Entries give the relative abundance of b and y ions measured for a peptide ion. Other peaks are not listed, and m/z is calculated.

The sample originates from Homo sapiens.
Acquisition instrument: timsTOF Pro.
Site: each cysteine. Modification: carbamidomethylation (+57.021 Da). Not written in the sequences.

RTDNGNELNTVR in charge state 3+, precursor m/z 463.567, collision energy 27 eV
373.183(71) <b_3>
375.235(75) <y_3>
487.226(43) <b_4>
489.278(100) <y_4>
544.247(60) <b_5>
558.257(56) <b_10 2+>
602.362(57) <y_5>
658.290(91) <b_6>
731.405(64) <y_6>
787.333(66) <b_7>
845.448(48) <y_7>
900.417(22) <b_8>

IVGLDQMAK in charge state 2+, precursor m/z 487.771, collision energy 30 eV
218.150(2) <y_2>
270.181(6) <b_3>
349.190(7) <y_3>
477.249(24) <y_4>
592.276(29) <y_5>
705.360(17) <y_6>
762.381(100) <y_7>
861.450(39) <y_8>

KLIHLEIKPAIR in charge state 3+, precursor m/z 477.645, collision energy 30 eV
359.240(40) <y_3>
456.293(92) <y_4>
492.329(55) <b_4>
538.832(58) <y_9 2+>
584.388(77) <y_5>
595.374(35) <y_10 2+>
651.916(46) <y_11 2+>
697.472(100) <y_6>
734.456(57) <b_6>
826.515(60) <y_7>
847.540(29) <b_7>
939.599(25) <y_8>
1076.657(66) <y_9>

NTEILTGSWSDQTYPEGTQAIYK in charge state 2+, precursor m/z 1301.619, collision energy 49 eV
310.176(69) <y_2>
458.225(32) <b_4>
571.309(54) <b_5>
622.356(47) <y_5>
780.425(83) <y_7>
1006.520(61) <y_9>
1089.521(100) <b_10>
1169.584(36) <y_10>
1270.631(48) <y_11>
1332.607(32) <b_12>
1600.749(43) <y_14>

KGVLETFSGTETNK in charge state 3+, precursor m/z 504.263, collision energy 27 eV
285.192(52) <b_3>
362.203(54) <y_3>
398.276(56) <b_4>
491.246(60) <y_4>
527.319(100) <b_5>
557.257(44) <y_10 2+>
575.293(34) <b_11 2+>
592.294(40) <y_5>
628.366(81) <b_6>
649.315(72) <y_6>
736.347(64) <y_7>
775.435(49) <b_7>
862.467(25) <b_8>
883.416(11) <y_8>
919.488(20) <b_9>
984.463(28) <y_9>